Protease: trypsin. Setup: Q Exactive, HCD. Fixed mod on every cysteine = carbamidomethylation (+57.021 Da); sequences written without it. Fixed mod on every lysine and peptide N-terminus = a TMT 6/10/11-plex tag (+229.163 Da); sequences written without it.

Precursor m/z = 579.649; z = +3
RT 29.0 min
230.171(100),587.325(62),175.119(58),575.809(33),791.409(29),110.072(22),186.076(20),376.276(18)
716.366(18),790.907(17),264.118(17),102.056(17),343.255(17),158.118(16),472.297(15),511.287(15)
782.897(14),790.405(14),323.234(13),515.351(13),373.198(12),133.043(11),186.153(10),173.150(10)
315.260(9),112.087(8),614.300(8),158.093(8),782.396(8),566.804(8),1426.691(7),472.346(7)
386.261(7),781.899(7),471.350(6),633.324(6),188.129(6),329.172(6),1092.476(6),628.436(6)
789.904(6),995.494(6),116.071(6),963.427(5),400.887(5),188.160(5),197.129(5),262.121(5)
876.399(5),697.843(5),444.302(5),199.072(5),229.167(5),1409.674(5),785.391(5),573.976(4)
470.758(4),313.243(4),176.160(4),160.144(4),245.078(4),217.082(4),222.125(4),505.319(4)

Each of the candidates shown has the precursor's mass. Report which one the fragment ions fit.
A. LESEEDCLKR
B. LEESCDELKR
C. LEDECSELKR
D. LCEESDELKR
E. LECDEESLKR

Choose C, LEDECSELKR.

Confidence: 0.99
Fragment annotation: {"E immonium": 102.056, "R-NH3 immonium": 112.087, "C(cam) immonium": 133.043, "y1-NH3": 158.093, "y1": 175.119, "whole tag": 230.171, "a1": 315.260, "y3++": 323.234, "b1": 343.255, "a2": 444.302, "b2": 472.297, "y6++": 511.287, "y2-NH3": 515.351, "y7-H2O++": 566.804, "precursor-NH3+++": 573.976, "y7++": 575.809, "b3": 587.325, "y3-NH3": 628.436, "y8++": 633.324, "y9++": 697.843, "b4": 716.366, "b5": 876.399, "b6": 963.427, "b7": 1092.476}